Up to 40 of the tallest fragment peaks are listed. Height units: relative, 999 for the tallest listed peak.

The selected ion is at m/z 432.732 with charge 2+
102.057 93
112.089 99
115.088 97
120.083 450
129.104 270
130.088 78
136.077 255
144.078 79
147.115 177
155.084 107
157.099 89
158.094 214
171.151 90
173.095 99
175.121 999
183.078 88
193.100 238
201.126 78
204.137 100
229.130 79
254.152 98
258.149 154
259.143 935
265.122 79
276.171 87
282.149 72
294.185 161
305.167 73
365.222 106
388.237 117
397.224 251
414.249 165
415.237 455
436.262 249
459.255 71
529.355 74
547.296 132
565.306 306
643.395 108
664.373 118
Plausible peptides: {"EAVEAAFK": "99%"}
Formula: C39H61N9O13
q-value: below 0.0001
Measured neutral mass: 863.449 Da
Stretches of unproven order: E1-A2
Annotation: imm. F at 120.083, y5+ at 565.306, y1-H2O+ at 129.104, y4+ at 436.262, y1+ at 147.115, y2+ at 294.185, y5-H2O+ at 547.296, y6+ at 664.373, y3+ at 365.222, a2+ at 173.095, a1+ at 102.057, b2-H2O+ at 183.078, y1-NH3+ at 130.088, b3-H2O+ at 282.149

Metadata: Conditions of this sample: material: bacterial cells; medium: meat simulation medium; time: exponential growth phase. Digestion of the proteins employed trypsin. Tandem mass spectra were obtained on Q Exactive HF-X by means of HCD fragmentation.